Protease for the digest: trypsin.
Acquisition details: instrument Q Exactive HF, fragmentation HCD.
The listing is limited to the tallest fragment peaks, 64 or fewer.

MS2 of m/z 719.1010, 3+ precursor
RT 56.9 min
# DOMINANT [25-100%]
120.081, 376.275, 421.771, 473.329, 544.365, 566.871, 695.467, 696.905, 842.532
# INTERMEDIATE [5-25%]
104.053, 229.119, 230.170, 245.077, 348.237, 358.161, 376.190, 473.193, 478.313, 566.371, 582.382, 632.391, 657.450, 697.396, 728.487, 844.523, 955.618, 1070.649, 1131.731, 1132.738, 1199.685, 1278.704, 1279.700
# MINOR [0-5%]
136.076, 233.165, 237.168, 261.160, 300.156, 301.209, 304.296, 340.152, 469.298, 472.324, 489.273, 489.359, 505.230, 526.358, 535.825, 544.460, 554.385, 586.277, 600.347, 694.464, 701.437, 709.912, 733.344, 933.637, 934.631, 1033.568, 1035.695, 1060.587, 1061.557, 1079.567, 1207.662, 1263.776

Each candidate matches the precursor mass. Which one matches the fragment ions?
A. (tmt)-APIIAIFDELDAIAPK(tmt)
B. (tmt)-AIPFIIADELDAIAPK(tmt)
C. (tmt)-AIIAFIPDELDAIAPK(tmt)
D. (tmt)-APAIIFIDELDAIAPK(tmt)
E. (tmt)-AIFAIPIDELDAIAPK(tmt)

D
Matched b and y ions by option: 11 for A, 10 for B, 10 for C, 14 for D and 12 for E.

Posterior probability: 0.99
Peak assignments: 120.081: Imm-F, 229.119: int(ID), 230.170: whole tag, 233.165: int(IF-CO), 237.168: y2++, 245.077: int(DE), 261.160: int(IF), 300.156: int(LDA), 301.209: b1, 340.152: int(IDE-H2O), 358.161: int(IDE), 376.190: int(FID), 376.275: y1, 469.298: b3, 473.329: y2, 489.273: int(IFID), 505.230: int(FIDE), 526.358: y3-H2O, 544.365: y3, 554.385: a4, 582.382: b4, 657.450: y4, 695.467: b5, 728.487: y5, 842.532: b6, 955.618: b7, 1070.649: b8, 1199.685: b9